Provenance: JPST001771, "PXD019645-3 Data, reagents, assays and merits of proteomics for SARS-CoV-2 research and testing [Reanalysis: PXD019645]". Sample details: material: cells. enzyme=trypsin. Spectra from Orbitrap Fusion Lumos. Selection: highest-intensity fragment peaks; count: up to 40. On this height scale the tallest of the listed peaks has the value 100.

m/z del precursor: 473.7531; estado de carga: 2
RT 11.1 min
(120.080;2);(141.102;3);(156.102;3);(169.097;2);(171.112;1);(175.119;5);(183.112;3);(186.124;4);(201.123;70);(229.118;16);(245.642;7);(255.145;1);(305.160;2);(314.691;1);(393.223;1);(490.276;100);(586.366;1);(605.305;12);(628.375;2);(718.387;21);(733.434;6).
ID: DIIDPAFR (99%)
Modified residues: none
Precursor error: -0.4 ppm
Share of listed intensity explained: 92%
Bonds covered: 5 of 7
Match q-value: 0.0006
Order not shown by the fragments: D1-I2, A6-F7
Peak labels: 120.08 -> imm F | 141.10 -> int. PA-CO | 169.10 -> int. PA | 175.12 -> y1 | 201.12 -> a2 | 229.12 -> b2 | 245.64 -> y4²⁺ | 305.16 -> y2-NH3 | 393.22 -> y3 | 490.28 -> y4 | 605.31 -> y5 | 718.39 -> y6